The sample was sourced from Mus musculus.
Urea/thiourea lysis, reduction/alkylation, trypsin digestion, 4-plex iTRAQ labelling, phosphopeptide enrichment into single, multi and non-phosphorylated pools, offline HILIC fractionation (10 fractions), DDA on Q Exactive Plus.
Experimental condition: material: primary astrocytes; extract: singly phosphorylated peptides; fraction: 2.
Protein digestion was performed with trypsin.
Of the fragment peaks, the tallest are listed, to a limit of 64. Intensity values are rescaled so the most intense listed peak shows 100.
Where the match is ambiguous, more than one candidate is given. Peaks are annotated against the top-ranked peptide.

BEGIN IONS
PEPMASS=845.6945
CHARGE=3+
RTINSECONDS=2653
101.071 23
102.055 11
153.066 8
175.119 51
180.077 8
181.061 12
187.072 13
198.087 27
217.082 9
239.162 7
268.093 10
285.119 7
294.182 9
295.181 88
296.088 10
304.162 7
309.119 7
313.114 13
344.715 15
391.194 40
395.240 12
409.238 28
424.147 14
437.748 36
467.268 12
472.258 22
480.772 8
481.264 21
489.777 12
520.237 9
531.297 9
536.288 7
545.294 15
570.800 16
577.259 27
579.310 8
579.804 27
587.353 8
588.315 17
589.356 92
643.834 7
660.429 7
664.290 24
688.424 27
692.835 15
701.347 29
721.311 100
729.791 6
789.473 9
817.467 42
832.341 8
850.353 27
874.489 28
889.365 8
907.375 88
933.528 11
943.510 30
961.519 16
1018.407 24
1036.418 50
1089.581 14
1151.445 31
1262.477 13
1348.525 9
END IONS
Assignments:
101.071: Q immonium
102.055: E immonium
175.119: y1+
187.072: internal-EG
217.082: internal-ES
295.181: b3++
304.162: y2+
344.715: b4++
391.194: y3+
409.238: b5++
437.748: b6++
472.258: b7-H2O++
481.264: b7++
520.237: y4+
536.288: b8-H2O++
545.294: b8++
577.259: y5+
579.804: b9-H3PO4++
589.356: b3+
643.834: b10-H3PO4++
660.429: a4+
664.290: y6+
688.424: b4+
701.347: b11-H3PO4++
721.311: y7+
789.473: a5+
817.467: b5+
832.341: y8-H2O+
850.353: y8+
874.489: b6+
889.365: y9-H2O+
907.375: y9+
933.528: a7+
943.510: b7-H2O+
961.519: b7+
1018.407: y10-H2O+
1036.418: y10+
1089.581: b8+
1151.445: y11+
1262.477: y12-NH3+
1348.525: y13-H3PO4+
Best candidate: [iTRAQ4plex]-K[iTRAQ4plex]GDVEGSQS[Phospho]QDEGEGSGESER
How sure: 99%
Other contenders: none in contention
Calculated monoisotopic mass: 2534.0649 Da | Error: -1.3 ppm | Share of listed intensity explained: 82% | Taxon: Mus musculus